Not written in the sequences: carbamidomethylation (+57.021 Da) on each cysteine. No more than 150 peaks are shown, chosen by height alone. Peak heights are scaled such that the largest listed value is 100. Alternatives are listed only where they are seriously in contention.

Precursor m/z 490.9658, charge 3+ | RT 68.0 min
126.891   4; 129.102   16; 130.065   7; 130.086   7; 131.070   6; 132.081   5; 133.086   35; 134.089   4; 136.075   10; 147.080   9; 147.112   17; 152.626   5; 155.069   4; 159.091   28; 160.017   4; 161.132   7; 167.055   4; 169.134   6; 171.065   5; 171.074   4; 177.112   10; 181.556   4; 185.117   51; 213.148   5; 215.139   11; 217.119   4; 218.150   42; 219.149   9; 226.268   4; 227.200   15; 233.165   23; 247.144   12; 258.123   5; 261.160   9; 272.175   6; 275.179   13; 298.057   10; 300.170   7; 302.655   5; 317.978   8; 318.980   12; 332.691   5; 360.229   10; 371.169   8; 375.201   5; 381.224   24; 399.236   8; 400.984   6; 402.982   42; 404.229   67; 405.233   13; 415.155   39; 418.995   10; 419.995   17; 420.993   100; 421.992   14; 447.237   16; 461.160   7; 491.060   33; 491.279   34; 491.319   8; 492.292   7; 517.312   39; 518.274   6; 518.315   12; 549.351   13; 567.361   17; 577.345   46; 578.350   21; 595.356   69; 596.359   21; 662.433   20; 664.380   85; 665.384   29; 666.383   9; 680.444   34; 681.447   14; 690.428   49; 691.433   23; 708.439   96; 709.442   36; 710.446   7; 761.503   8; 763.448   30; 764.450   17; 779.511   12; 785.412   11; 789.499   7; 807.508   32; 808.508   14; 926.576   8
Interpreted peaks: 147.112: y(1), 218.150: y(2), 404.229: y(3), 517.312: y(4), 664.380: y(5), 332.691: y(5) 2+, 763.448: y(6), 399.236: b(3), 595.356: b(5), 708.439: b(6), 807.508: b(7), 129.102: y(1)-H2O, 130.086: y(1)-NH3, 381.224: b(3)-H2O, 577.345: b(5)-H2O, 690.428: b(6)-H2O, 789.499: b(7)-H2O, 215.139: a(2), 567.361: a(5), 680.444: a(6), 779.511: a(7), 219.149: int VF-CO, 233.165: int FI-CO, 247.144: int VF, 258.123: int WA, 261.160: int FI, 272.175: int IW-CO, 300.170: int IW, 360.229: int LVF, 447.237: int FIW, 518.274: int FIWA, 159.091: immonium W, 405.233: y(3) M+1, 518.315: y(4) M+1, 578.350: b(5)-H2O M+1, 596.359: b(5) M+1, 665.384: y(5) M+1, 666.383: y(5) M+2, 681.447: a(6) M+1, 691.433: b(6)-H2O M+1, 709.442: b(6) M+1, 710.446: b(6) M+2, 764.450: y(6) M+1, 808.508: b(7) M+1
Sequence: ELRPVLVFIWAK
Conf.: firm
Chemical formula: C73H115N17O15 | Share of listed intensity explained: 62% | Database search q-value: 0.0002 | Observed mass: 1469.876 Da

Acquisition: Sampled organism(s): Drosophila melanogaster. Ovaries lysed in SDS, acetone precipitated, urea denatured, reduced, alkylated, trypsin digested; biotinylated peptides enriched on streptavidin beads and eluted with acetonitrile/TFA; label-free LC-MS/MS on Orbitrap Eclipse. Sample conditions: material: ovary; extract: streptavidin-enriched biotinylated peptides. enzyme=trypsin. Mass spectrometer: Orbitrap Eclipse. Fragmentation method: HCD.